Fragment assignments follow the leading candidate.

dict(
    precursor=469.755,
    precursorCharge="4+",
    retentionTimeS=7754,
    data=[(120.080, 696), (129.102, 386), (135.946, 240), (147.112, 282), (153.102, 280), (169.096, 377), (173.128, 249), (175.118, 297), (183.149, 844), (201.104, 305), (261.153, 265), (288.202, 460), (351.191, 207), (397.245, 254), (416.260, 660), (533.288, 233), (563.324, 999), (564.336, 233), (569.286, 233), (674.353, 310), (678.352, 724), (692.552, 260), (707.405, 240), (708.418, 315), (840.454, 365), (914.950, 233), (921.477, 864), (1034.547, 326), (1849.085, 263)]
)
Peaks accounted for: 175.118 y1, 288.202 y2, 416.260 y3, 563.324 y4, 678.352 y5, 921.477 y8, 1034.547 y9, 674.353 b6, 397.245 b4-18, 173.128 a2, 169.096 int. AP, 120.080 imm F
Best match: VTLTC[Carbamidomethyl]VAPLSGVDFQLR - 0.99
Bonds covered: 8 of 16
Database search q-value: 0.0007
Protein match: Alpha-1B-glycoprotein (A1BG, P04217)
Organism: Homo sapiens
Neutral mass: 1874.991 Da
Order not fixed by the main ion series: V1-V6, A7-P8, S10-V12

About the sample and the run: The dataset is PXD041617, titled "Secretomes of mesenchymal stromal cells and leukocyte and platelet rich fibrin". Sampled organism(s): Homo sapiens. Experimental condition: material: L-PRF conditioned medium; extract: conditioned medium, 3 kDa ultrafiltration. Protein cleavage by trypsin. Instrument: LTQ Orbitrap Elite; fragmentation: HCD.